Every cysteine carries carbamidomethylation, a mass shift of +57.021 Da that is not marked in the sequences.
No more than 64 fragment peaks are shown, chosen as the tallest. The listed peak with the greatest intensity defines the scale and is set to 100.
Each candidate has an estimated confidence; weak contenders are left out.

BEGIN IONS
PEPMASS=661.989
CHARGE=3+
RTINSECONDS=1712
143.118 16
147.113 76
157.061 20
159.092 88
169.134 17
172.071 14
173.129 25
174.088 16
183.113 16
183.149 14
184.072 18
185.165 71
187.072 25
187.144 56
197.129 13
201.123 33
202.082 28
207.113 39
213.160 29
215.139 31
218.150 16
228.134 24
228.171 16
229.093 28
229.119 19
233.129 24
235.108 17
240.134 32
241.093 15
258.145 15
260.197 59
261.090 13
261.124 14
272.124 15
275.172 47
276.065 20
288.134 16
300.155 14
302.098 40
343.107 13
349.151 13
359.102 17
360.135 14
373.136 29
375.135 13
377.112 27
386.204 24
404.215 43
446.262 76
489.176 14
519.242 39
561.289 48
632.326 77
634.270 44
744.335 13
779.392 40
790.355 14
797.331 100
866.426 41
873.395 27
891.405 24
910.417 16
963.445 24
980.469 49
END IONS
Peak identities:
147.113: y(1)+
159.092: Imm-W
228.171: b(2)+
260.197: y(2)+
300.155: internal-GEI
302.098: internal-DGE
349.151: internal-NSF
359.102: internal-CDT-H2O
373.136: internal-ADGE
377.112: internal-CDT
446.262: y(4)+
561.289: y(5)+
632.326: y(6)+
779.392: y(7)+
790.355: b(6)+
866.426: y(8)+
873.395: b(7)-H2O+
891.405: b(7)+
910.417: b(16)-H2O++
963.445: y(9)-NH3+
980.469: y(9)+
Candidates, best first:
- VKCDTWTINSFADGEIK (0.99)
Formula: C87H134N22O29S
Calculated mass: 1982.9408 Da
Explained intensity: 42%
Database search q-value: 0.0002

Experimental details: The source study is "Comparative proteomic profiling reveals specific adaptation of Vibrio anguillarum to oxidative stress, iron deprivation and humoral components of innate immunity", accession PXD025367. Experimental condition: organism: Vibrio anguillarum. For digestion, trypsin was used. Peptides were fragmented with HCD and the spectra were recorded on Q Exactive.